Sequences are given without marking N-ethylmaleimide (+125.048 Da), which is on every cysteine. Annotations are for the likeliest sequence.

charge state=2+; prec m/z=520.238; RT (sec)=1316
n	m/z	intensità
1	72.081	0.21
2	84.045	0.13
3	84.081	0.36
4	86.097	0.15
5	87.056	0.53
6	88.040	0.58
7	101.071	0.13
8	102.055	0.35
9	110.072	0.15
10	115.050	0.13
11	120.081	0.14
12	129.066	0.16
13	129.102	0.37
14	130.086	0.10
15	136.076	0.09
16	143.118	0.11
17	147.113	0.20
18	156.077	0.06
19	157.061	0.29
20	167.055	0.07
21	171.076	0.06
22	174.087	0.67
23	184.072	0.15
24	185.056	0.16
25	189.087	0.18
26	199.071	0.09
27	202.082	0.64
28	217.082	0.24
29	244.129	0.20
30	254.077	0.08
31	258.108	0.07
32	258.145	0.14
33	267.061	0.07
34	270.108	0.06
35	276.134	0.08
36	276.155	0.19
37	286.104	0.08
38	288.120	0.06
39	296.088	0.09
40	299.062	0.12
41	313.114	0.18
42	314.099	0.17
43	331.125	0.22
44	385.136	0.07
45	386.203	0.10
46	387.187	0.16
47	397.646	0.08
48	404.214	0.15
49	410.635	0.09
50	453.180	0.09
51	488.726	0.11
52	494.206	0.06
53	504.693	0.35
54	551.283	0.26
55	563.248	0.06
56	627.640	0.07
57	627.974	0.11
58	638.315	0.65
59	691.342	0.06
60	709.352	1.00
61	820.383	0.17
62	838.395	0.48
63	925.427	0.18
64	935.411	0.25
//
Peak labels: 147.11 [y1 +K], 276.16 [y2 +E], 404.21 [y3 +Q], 551.28 [y4 +F], 638.32 [y5 +S], 709.35 [y6 +A], 838.40 [y7 +E], 925.43 [y8 +S], 202.08 [b2 +NS], 331.13 [b3 +E], 129.10 [y1-H2O], 130.09 [y1-NH3], 258.15 [y2-H2O], 386.20 [y3-H2O], 387.19 [y3-NH3], 691.34 [y6-H2O], 820.38 [y7-H2O], 184.07 [b2-H2O], 185.06 [b2-NH3], 313.11 [b3-H2O], 314.10 [b3-NH3], 385.14 [b4-NH3], 87.06 [a1], 174.09 [a2], 189.09 [internal SE-CO], 199.07 [internal SE-H2O], 217.08 [internal SE], 258.11 [internal QE], 270.11 [internal SEA-H2O], 276.13 [internal FQ], 288.12 [internal SEA], 84.05 [imm. E-H2O], 84.08 [imm. K-NH3], 101.07 [imm. Q], 102.06 [imm. E], 120.08 [imm. F]
Top hit: NSEASFQEK 99%
Elemental formula: C43H66N12O18; Theoretical neutral mass: 1038.4618 Da; Protein: Nematode polyprotein allergen related, post-translationnally cleaved, the diverse 14.5 kDa cleavage products bind lipids and retinol (164.6 kD) (Npa-1) (npa-1, G5EF32); Protein positions: 1292-1300; Measured neutral mass: 1038.461 Da; Termini: one end was not made by the enzyme; Residues whose order the peaks leave open: none

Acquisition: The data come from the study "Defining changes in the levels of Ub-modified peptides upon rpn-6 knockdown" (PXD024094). The biological material was derived from Caenorhabditis elegans. Study of how proteasome loss changes ubiquitinated peptides in young adult Caenorhabditis elegans. Day-5 adult worms were fed control vector RNAi or rpn-6 RNAi, and diGly-modified peptides were enriched and quantified label-free. enzyme=trypsin. Spectra were recorded on Q Exactive HF using HCD fragmentation.